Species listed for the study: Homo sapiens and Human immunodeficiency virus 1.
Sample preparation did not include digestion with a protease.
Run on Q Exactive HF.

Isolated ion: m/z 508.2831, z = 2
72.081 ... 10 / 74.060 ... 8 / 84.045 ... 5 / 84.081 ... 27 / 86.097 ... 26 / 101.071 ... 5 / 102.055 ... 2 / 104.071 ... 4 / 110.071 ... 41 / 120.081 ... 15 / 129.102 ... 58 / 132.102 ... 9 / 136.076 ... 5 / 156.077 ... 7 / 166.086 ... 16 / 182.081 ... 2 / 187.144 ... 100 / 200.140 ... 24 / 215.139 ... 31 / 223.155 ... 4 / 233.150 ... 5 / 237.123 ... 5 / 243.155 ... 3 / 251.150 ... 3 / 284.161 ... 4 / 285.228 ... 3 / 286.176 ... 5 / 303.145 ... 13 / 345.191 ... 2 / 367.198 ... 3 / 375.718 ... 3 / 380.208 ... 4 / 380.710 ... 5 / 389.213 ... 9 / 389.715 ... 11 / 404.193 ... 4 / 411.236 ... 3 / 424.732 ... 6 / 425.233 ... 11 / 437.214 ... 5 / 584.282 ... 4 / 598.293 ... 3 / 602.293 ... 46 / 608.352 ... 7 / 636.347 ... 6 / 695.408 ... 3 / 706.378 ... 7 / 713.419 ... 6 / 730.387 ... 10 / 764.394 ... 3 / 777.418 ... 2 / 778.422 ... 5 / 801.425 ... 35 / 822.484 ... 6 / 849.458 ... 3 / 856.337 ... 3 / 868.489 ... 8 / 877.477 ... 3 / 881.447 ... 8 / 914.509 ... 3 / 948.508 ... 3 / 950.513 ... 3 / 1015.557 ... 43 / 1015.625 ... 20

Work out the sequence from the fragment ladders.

The precursor sits at m/z 508.2831 with charge 2+, so the neutral mass is 1014.552 Da.

Start at 19.018 (water plus a proton) and follow the y series from the C-terminus:
y1 166.086: +147.068 = F
y2 303.145: +137.059 = H
y3 404.193: +101.048 = T
y5 602.293: +198.100 = a gap consistent with P + T
y6 730.387: +128.094 = K
y7 801.425: +71.038 = A
y8 914.509: +113.084 = L/I
Last y ion to whole peptide (MH+): 101.05 = T

With a proton (1.007) as the starting point, the b ladder from the N-terminus reads:
b2 215.139: +214.132 = a gap consistent with L/I + T
b3 286.176: +71.037 = A
b ion 713.419: +427.243 = an open gap
Interval from the last b ion to the full peptide (MH+ less H2O): 284.13 = a gap consistent with F + H

That gives TLAK<gap 198.100>THF; these steps do not settle the rest. Read L as L or I.

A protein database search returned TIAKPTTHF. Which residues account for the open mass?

198.100 = PT (calculated 198.100)
Peptide mass: 1014.550 Da (calculated).

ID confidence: firm, 99%
What each peak is: a2 187.144 | y5 602.293 | parent 1015.557 | imm. H 110.071 | y7 801.425 | b2 215.139 | imm. K-NH3 84.081 | imm. L/I 86.097 | int AK 200.140 | y1 166.086 | imm. F 120.081 | y2 303.145 | y6 730.387 | a1 74.060 | b7 713.419 | b3 286.176 | int PTTH 437.214 | y5-H2O 584.282 | y3 404.193 | b7-H2O 695.408 | y8 914.509